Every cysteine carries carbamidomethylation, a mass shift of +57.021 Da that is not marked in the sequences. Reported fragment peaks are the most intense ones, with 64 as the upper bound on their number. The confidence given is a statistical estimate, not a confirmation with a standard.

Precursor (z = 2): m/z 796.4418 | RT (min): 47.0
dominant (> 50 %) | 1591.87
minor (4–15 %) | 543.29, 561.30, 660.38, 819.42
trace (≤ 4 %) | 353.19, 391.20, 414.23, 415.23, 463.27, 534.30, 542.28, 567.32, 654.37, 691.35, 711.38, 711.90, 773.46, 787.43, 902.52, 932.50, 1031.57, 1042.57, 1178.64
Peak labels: 691.35 = y7; 819.42 = y8; 932.50 = y9; 1031.57 = y10; 1178.64 = y11; 711.38 = y13²⁺; 414.23 = b4; 561.30 = b5; 660.38 = b6; 773.46 = b7; 543.29 = b5-H2O; 787.43 = precursor-H2O²⁺; 1591.87 = precursor
Interpretation: AVDKFVIQASASEVK
How sure: 90%
Modifications: none; Formula: C71H118N18O23; Calculated mass: 1590.8617 Da; Intensity explained: 91%; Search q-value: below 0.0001; Taxon: Flavobacterium johnsoniae; Stretches of unproven order: A1-V2, D3-K4, A9-K15

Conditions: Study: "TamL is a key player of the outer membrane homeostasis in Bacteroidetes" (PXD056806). Sample from Flavobacterium johnsoniae. The sample: medium: CYE medium. The proteins were cleaved with trypsin. Analysis was carried out on timsTOF Pro.